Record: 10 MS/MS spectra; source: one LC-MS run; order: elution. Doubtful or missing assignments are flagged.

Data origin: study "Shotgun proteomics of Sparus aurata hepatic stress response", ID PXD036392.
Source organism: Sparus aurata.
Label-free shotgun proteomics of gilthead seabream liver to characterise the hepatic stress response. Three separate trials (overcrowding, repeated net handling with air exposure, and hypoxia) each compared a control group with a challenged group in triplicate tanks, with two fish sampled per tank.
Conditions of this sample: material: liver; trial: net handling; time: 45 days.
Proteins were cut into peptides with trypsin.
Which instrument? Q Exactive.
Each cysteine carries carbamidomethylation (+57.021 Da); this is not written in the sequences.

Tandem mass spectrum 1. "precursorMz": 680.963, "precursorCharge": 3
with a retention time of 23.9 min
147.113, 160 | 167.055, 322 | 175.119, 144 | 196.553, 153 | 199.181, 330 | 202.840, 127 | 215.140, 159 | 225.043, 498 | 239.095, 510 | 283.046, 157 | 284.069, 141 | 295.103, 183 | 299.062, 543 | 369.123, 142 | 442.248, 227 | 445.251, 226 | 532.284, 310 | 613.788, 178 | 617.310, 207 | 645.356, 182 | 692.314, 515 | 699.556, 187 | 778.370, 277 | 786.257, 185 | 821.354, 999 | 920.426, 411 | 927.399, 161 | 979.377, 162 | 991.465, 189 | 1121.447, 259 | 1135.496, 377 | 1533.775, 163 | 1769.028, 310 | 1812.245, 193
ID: TSNDRM(ox)EEAAVECSGNVR (90%)
Share of listed intensity explained: 35% | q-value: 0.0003 | Taxon: Sparus aurata
Ions assigned: y7 = 821.35 | y6 = 692.31 | y8 = 920.43 | y5 = 532.28 | b10 = 1121.45 | y4 = 445.25 | y9 = 991.47 | b8 = 979.38 | y1 = 175.12

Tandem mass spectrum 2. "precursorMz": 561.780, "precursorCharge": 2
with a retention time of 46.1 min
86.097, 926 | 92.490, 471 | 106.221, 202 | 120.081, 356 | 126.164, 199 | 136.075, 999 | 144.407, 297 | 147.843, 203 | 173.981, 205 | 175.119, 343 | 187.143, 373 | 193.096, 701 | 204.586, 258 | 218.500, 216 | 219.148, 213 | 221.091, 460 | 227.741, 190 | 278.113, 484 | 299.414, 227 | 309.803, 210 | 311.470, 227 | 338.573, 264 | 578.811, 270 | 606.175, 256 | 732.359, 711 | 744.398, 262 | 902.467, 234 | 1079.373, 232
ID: GYGLGISNGER (90%)
Share of listed intensity explained: 49% | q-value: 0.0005
Ions assigned: imm. Y = 136.08 | imm. L/I = 86.10 | y7 = 732.36 | a2 = 193.10 | b3 = 278.11 | b2 = 221.09 | y1 = 175.12 | y9 = 902.47

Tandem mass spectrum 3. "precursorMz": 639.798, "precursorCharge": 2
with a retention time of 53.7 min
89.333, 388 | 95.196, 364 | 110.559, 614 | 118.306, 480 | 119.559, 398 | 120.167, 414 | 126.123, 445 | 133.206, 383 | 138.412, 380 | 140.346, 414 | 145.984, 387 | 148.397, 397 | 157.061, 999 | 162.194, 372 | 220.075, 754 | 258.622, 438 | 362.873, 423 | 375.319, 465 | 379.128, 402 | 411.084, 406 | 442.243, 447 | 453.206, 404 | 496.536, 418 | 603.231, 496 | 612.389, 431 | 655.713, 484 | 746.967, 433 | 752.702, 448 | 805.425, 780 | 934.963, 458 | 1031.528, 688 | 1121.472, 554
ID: CSPETLSDLEK (60%)
Ions assigned: y7 = 805.43 | a2 = 220.08 | y9 = 1031.53

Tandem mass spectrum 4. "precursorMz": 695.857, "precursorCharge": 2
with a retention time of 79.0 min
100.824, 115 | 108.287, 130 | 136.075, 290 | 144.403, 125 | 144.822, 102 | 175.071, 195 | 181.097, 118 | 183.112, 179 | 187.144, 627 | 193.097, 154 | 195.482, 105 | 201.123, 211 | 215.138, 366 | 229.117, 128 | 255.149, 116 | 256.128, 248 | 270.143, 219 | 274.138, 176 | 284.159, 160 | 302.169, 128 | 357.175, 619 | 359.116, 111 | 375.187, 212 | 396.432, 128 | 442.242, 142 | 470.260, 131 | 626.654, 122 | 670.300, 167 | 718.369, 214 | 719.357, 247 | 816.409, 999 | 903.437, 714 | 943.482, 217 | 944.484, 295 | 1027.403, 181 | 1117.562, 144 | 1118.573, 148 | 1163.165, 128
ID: SSVEVGDIRSWR (90%)
Share of listed intensity explained: 13% | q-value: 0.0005 | Taxon: Sparus aurata
Ions assigned: b3-H2O = 256.13 | b9 = 943.48 | b2 = 175.07 | b3 = 274.14 | y9 iso1 = 1118.57 | y9 = 1117.56

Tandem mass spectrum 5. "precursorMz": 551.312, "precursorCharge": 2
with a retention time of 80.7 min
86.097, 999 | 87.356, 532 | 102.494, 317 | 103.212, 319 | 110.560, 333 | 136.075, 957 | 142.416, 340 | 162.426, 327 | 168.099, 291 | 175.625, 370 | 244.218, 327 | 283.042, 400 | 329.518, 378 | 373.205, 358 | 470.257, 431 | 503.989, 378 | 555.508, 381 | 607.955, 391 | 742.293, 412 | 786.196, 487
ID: YIELLPPEK (90%)
Share of listed intensity explained: 31% | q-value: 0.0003 | Taxon: Sparus aurata
Ions assigned: imm. L/I = 86.10 | imm. Y = 136.08 | y4 = 470.26 | y3 = 373.21

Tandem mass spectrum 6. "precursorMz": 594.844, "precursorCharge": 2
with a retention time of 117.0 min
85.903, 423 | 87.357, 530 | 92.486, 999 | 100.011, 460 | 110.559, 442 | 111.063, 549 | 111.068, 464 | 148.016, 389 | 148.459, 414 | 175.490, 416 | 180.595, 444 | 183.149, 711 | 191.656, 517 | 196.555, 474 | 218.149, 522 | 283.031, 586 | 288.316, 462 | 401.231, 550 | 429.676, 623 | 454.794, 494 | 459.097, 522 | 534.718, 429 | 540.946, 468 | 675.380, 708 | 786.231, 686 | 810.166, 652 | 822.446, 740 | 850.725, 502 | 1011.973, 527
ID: VGPLFACLIAK (90%)
Share of listed intensity explained: 13% | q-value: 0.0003
Ions assigned: y7 = 822.45 | y6 = 675.38 | y2 = 218.15

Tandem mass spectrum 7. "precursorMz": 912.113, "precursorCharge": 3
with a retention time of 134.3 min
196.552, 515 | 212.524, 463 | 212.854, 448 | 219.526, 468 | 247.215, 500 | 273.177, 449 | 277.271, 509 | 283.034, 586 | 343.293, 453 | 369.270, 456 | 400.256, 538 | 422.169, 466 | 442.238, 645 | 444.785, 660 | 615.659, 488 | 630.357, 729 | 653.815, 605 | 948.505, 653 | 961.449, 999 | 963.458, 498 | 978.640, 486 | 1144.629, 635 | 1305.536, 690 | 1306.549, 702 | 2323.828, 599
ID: TPISDALHLPVWVDNDGNCAALAER (60%)
Ions assigned: y9 = 961.45 | y6 = 630.36 | y12 iso1 = 1306.55 | y12 = 1305.54 | b9 = 948.51 | b11 = 1144.63

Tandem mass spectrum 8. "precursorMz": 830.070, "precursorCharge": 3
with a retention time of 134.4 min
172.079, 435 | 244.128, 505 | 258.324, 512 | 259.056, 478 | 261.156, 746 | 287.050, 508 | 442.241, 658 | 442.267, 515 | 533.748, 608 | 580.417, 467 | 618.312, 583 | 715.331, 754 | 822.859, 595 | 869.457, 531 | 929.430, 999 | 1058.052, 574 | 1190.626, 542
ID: TRDVQDDVHSSFEQLLDELNK (90%)
Share of listed intensity explained: 48% | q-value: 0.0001 | Taxon: Sparus aurata
Ions assigned: b8 = 929.43 | b6 = 715.33 | y2 = 261.16 | b9^2+ = 533.75 | b14^2+ = 822.86 | y5 = 618.31 | y2-NH3 = 244.13

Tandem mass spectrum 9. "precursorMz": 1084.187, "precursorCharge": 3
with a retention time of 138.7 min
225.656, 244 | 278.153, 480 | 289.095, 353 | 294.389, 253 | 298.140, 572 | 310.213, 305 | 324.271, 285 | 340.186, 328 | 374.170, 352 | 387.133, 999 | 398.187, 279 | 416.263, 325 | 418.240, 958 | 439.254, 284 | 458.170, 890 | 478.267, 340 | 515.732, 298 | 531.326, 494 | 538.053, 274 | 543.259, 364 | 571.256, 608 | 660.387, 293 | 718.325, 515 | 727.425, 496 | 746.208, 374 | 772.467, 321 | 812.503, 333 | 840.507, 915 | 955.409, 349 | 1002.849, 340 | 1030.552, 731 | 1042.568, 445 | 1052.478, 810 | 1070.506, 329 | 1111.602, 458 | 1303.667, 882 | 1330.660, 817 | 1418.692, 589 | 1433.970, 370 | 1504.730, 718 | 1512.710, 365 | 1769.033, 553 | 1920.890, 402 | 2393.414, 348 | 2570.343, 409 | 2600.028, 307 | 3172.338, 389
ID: FRPNIVISDCQPFEEDSWEELQIGSVR (90%)
Share of listed intensity explained: 33% | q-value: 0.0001 | Taxon: Sparus aurata
Ions assigned: y4 = 418.24 | b7 = 840.51 | y11 = 1303.67 | b11 = 1330.66 | y9 = 1030.55 | y12 = 1418.69 | b6 = 727.43 | y5 = 531.33 | b9 = 1042.57 | y16 = 1920.89 | internal PFE = 374.17 | y7 = 772.47

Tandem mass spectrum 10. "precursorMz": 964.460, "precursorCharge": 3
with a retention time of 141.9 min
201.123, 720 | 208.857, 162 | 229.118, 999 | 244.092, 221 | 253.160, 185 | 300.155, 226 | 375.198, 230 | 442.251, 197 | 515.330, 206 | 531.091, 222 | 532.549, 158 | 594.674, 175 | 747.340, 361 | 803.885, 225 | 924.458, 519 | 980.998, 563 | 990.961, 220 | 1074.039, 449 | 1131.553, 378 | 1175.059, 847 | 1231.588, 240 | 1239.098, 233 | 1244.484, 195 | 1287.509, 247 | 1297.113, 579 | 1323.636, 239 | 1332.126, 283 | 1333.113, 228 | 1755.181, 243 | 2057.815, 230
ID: VEADQSDWLQLLTQTAEESRSEAER (90%)
Share of listed intensity explained: 63% | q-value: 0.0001 | Taxon: Sparus aurata
Ions assigned: b2 = 229.12 | y20^2+ = 1175.06 | a2 = 201.12 | y17^2+ = 981.00 | y16^2+ = 924.46 | y18^2+ = 1074.04 | y19^2+ = 1131.55 | y13^2+ = 747.34 | y23^2+ = 1332.13 | y21^2+ = 1239.10 | y3 = 375.20 | b3 = 300.16 | y14^2+ = 803.89 | internal DQ = 244.09